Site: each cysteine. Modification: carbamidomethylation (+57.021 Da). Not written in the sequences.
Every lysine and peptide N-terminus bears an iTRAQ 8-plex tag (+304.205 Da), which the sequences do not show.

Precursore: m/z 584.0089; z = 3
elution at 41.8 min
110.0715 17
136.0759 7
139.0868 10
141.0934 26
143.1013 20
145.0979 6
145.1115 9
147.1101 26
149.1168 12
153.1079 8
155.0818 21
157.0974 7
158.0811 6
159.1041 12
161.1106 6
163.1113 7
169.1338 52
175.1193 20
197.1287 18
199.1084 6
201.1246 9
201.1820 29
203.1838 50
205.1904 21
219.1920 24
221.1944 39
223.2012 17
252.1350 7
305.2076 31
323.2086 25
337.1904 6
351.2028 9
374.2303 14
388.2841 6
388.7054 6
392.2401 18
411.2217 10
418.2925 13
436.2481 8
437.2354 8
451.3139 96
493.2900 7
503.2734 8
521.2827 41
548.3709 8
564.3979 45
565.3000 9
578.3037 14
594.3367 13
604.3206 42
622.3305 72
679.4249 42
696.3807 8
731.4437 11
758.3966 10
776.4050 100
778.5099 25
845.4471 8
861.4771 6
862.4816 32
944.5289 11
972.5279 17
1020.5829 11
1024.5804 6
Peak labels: b5+ at 776.4050, y1+ at 451.3139, b3+ at 622.3305, internal PV-CO at 169.1338, y2+ at 564.3979, b3-H2O+ at 604.3206, y3+ at 679.4249, b2+ at 521.2827, internal PG at 155.0818, b1+ at 392.2401, internal PV at 197.1287, b7+ at 972.5279, a3+ at 594.3367, a7+ at 944.5289, internal PVVD at 411.2217, b5-H2O+ at 758.3966, internal PGPV at 351.2028, b2-H2O+ at 503.2734, a2+ at 493.2900, internal TP at 199.1084
Top candidate: SETPGPVVDLK
Match confidence: 99%
Other candidates: -
Modified residues: only the fixed ones; Calculated mass: 1749.0134 Da; Bonds covered: 8 of 10; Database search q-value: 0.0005; Peptide ends: one end was not made by the enzyme

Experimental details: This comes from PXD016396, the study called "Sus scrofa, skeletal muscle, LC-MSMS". The sample is from Sus scrofa domesticus. Conditions of this sample: run type: fraction series; strain: Duroc x Landrace x Large White crossbred; material: longissimus dorsi skeletal muscle; multiplexed diets: control (1.31% lysine), lysine deficiency (0.83% lysine), lysine rescue, pooled reference; fraction: 10. The peptides come from proteins digested with trypsin. These are HCD spectra acquired on Orbitrap Fusion.